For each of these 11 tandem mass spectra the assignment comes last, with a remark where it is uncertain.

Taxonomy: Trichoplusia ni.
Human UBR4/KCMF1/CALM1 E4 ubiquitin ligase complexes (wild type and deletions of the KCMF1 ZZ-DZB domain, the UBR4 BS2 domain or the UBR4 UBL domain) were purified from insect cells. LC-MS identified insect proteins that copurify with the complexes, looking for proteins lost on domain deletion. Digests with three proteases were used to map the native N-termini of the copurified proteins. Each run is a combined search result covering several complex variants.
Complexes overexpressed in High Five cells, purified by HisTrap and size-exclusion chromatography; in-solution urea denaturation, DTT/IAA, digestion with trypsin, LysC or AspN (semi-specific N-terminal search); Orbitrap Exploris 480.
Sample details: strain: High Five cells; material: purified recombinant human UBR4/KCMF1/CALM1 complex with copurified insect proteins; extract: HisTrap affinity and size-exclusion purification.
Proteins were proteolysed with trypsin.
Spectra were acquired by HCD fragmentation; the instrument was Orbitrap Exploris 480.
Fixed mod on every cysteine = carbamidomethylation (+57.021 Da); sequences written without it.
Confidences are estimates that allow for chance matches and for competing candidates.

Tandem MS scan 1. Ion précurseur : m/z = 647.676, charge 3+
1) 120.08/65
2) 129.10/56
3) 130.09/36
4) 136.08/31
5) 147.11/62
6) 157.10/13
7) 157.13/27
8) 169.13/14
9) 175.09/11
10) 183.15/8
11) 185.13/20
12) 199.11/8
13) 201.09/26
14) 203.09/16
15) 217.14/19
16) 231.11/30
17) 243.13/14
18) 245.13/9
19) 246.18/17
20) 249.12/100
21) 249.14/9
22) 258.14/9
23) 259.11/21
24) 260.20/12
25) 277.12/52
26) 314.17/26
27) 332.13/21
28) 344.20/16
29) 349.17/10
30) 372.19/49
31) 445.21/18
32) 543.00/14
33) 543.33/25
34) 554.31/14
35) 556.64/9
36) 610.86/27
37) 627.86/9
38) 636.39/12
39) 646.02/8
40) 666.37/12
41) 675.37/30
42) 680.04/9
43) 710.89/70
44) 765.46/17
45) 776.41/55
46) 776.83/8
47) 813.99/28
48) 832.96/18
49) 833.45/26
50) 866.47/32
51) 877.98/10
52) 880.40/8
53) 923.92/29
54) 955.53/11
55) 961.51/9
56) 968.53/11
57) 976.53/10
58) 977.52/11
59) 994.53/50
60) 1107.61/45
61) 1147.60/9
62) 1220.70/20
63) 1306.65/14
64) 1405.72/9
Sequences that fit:
* EFIMAELLQTERAYVK | 99%
Protein: Triple functional domain protein isoform X1 (LOC113504138, A0A7E5WN24)
Protein positions: 1244-1259
Observed mass: 1940.006 Da
Peak annotations: immonium F 120.08, y1-H2O+ 129.10, y1-NH3+ 130.09, immonium Y 136.08, y1+ 147.11, MA-CO internal 175.09, AE internal 201.09, MA internal 203.09, IM-CO internal 217.14, EL internal 243.13, IM internal 245.13, y2+ 246.18, a2+ 249.12, b2-H2O+ 259.11, b2+ 277.12, AEL internal 314.17, MAE internal 332.13, b3-H2O+ 372.19, IMAE internal 445.21, y9++ 554.31, y10++ 610.86, y5+ 636.39, y11-H2O++ 666.37, y11++ 675.37, y12++ 710.89, y13++ 776.41, y14++ 832.96, y14++ isotope 833.45, y7+ 866.47, y8-H2O+ 976.53, y8+ 994.53, y9+ 1107.61, y10+ 1220.70

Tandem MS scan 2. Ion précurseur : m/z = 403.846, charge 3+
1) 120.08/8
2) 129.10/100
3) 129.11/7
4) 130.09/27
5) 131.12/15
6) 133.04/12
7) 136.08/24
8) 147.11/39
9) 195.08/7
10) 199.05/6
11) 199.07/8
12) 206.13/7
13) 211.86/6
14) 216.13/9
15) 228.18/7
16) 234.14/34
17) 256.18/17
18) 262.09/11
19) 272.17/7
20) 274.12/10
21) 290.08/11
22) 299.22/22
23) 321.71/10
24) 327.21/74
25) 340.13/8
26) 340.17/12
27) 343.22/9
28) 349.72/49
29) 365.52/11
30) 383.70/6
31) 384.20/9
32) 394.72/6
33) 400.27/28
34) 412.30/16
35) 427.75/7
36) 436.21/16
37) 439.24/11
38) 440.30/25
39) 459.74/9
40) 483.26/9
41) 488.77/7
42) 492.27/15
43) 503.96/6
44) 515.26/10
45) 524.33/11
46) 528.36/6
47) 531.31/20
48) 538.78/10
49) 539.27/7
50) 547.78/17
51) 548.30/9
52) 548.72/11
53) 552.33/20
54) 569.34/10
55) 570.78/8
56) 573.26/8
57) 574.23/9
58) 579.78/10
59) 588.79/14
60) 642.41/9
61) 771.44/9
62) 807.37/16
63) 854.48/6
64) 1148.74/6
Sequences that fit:
* LCESFHSDSK | 98%
Protein: Centromere-associated protein E-like isoform X1 (LOC113507252, A0A7E5X0I2)
Protein positions: 2627-2636
Observed mass: 1208.516 Da
Peak annotations: immonium F 120.08, y1-H2O+ 129.10, y1-NH3+ 130.09, immonium C(cam) 133.04, y1+ 147.11, y2-H2O+ 216.13, y2+ 234.14, b2+ 274.12, y4+ 436.21, y9++ 548.72, y5+ 573.26, y7+ 807.37

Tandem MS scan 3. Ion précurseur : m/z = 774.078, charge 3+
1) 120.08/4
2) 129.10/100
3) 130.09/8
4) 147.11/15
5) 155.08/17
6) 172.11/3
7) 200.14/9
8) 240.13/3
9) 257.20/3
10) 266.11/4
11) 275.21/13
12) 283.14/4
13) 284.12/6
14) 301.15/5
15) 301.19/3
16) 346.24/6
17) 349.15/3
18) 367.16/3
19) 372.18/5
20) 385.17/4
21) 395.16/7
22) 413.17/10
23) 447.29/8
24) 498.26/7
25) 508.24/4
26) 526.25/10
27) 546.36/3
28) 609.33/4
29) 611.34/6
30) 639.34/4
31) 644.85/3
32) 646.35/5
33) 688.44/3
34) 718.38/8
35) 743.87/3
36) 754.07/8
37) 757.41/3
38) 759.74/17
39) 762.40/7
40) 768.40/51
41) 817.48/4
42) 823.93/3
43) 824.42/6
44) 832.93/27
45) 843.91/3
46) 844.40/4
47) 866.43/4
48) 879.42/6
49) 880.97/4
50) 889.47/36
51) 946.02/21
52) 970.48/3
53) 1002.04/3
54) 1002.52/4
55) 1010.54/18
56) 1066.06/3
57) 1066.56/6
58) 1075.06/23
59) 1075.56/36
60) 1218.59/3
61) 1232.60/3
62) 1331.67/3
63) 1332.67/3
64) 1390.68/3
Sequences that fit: none found
Observed mass: 2319.212 Da

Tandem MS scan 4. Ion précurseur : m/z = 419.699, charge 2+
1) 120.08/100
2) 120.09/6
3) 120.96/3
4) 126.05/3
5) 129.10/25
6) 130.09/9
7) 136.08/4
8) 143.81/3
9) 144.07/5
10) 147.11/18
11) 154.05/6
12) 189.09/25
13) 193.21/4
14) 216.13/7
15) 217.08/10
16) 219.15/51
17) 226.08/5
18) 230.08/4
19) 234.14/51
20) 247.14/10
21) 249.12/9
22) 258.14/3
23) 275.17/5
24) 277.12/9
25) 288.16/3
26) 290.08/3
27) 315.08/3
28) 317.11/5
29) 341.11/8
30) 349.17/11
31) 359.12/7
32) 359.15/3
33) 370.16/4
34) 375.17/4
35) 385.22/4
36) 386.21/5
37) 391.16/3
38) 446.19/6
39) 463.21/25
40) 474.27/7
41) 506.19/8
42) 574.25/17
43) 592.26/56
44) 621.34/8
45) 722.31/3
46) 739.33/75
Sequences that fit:
* VFENDSK | 99%
Protein: Protein virilizer (LOC113498227, A0A7E5W057)
Protein positions: 1088-1094
Observed mass: 837.383 Da
Peak annotations: immonium F 120.08, y1-H2O+ 129.10, y1-NH3+ 130.09, y1+ 147.11, y2-H2O+ 216.13, a2+ 219.15, ND internal 230.08, y2+ 234.14, b2+ 247.14, FE-CO internal 249.12, FE internal 277.12, NDS internal 317.11, END-H2O internal 341.11, y3+ 349.17, END internal 359.12, y6++ 370.16, FEN internal 391.16, y4-NH3+ 446.19, y4+ 463.21, FEND internal 506.19, y5-H2O+ 574.25, y5+ 592.26, y6-NH3+ 722.31, y6+ 739.33

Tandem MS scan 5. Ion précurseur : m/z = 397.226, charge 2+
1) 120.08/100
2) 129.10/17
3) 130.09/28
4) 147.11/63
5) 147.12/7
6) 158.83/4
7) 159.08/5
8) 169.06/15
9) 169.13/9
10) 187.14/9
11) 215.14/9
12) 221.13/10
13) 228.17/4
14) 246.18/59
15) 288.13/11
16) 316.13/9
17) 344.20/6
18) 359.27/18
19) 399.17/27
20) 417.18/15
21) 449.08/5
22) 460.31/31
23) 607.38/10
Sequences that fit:
* EGFTIVK | 95%
Observed mass: 792.437 Da
Peak annotations: immonium F 120.08, y1-H2O+ 129.10, y1-NH3+ 130.09, y1+ 147.11, a2+ 159.08, b2-H2O+ 169.06, TI-CO internal 187.14, TI internal 215.14, y2-H2O+ 228.17, y2+ 246.18, b3-H2O+ 316.13, y3+ 359.27, b4-H2O+ 417.18, y4+ 460.31, y5+ 607.38

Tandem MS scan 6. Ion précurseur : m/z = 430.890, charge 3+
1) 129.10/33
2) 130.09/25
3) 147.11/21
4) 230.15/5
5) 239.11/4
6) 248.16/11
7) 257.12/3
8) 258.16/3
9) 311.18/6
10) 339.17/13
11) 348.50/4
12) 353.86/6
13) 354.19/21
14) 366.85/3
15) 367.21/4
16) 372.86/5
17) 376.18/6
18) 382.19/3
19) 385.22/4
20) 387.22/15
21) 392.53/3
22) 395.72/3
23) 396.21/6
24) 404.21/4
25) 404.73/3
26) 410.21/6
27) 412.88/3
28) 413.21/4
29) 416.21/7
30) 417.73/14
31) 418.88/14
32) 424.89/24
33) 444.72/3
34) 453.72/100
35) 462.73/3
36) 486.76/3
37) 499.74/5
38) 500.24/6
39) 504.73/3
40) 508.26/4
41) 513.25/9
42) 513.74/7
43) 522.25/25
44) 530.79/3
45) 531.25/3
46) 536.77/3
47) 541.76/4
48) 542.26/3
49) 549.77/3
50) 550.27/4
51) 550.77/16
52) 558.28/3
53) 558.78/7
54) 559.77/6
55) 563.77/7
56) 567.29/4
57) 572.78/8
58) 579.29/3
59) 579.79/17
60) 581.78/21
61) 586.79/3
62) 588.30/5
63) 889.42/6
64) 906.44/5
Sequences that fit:
* TTRRFEDHTK | 85%
* none of these | 15%
Protein: Small ribosomal subunit protein RACK1 (LOC113499550, A0A7E5W5F8)
Protein positions: 97-106
Observed mass: 1289.648 Da
Peak annotations: y1-H2O+ 129.10, y1-NH3+ 130.09, y1+ 147.11, y2-H2O+ 230.15, HT internal 239.11, y2+ 248.16, b4++ 258.16, y3-H2O+ 367.21, y3+ 385.22, b6++ 396.21, prec-H2O+++ 424.89, b7-H2O++ 444.72, b7++ 453.72, y4+ 500.24, b8-H2O++ 513.25, b8-NH3++ 513.74, b8++ 522.25, b9-H2O++ 563.77, b9++ 572.78, y9-NH3++ 586.79, b7-NH3+ 889.42, b7+ 906.44

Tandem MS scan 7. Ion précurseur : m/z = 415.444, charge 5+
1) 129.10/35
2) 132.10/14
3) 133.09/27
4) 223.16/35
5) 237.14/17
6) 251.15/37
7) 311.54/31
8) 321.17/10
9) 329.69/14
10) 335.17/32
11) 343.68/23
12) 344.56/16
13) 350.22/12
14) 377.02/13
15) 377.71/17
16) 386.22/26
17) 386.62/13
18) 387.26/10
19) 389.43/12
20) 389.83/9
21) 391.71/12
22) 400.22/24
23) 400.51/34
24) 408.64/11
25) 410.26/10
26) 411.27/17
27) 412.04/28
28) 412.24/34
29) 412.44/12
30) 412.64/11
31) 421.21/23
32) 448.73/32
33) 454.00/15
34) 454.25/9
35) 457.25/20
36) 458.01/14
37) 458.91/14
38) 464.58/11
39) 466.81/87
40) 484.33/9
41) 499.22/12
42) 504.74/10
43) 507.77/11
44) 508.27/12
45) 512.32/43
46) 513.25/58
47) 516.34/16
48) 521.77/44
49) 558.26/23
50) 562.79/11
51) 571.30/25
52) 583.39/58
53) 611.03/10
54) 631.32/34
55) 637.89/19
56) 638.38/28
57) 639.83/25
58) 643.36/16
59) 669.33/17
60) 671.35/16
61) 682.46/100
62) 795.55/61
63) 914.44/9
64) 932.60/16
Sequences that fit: unassigned
Observed mass: 2072.184 Da

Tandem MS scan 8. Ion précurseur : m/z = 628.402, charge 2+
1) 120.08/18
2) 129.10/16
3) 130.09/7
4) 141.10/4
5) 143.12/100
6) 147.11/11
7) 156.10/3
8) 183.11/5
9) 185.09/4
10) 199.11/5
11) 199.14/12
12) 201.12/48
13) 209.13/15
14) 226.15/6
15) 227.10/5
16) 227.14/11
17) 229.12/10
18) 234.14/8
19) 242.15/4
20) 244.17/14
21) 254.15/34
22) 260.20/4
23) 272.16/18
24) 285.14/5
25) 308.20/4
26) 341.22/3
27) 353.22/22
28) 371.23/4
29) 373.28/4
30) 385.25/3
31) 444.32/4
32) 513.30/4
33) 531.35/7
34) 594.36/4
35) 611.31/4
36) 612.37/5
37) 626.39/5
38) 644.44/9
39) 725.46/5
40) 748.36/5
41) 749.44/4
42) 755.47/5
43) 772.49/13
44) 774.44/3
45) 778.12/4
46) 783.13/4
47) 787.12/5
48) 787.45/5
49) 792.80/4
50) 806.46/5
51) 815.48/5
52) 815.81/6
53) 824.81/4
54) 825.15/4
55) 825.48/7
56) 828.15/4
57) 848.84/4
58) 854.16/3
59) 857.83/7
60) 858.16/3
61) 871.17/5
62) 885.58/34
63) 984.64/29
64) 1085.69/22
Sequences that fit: no confident match
Observed mass: 1254.789 Da

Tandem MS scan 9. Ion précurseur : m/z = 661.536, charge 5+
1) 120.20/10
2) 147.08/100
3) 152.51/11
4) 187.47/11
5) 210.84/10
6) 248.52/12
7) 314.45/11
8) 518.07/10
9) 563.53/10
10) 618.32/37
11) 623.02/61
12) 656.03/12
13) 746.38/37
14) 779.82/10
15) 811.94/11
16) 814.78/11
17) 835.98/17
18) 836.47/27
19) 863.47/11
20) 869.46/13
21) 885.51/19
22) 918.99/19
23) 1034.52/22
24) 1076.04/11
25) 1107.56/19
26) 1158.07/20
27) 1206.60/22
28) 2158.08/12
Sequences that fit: unidentified
Observed mass: 3302.644 Da

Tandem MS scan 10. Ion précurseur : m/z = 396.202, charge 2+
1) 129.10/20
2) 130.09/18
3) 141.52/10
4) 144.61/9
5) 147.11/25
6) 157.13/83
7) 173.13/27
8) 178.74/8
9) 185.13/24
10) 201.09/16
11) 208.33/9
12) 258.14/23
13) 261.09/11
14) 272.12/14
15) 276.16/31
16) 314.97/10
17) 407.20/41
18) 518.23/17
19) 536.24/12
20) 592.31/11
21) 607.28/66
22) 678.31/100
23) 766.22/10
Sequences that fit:
* LAAEMEK | 99%
Protein: Coiled-coil domain-containing protein AGAP005037 isoform X1 (LOC113504335, A0A7E5WNY7)
Protein positions: 1310-1316
Observed mass: 790.389 Da
Peak annotations: y1-H2O+ 129.10, y1-NH3+ 130.09, y1+ 147.11, a2+ 157.13, b2+ 185.13, AE internal 201.09, y2-H2O+ 258.14, EM internal 261.09, AAE internal 272.12, y2+ 276.16, y3+ 407.20, y4-H2O+ 518.23, y4+ 536.24, y5+ 607.28, y6+ 678.31

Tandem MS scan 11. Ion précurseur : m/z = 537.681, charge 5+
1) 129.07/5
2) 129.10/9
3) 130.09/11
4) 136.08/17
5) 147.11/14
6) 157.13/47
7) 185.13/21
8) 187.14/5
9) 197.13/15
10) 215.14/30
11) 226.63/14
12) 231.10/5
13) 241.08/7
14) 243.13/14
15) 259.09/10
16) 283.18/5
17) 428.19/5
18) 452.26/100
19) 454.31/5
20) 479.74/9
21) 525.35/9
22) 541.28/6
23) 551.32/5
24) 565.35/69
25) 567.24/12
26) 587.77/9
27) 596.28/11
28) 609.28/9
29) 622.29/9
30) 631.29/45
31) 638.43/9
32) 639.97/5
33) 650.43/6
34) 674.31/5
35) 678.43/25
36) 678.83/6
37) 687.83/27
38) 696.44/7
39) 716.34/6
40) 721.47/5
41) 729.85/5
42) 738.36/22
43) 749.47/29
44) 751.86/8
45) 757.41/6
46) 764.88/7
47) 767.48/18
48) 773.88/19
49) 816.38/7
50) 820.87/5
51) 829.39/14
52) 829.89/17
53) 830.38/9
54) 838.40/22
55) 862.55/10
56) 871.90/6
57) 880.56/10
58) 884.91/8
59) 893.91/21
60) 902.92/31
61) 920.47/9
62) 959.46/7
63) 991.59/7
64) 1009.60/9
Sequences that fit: not identified
Observed mass: 2683.369 Da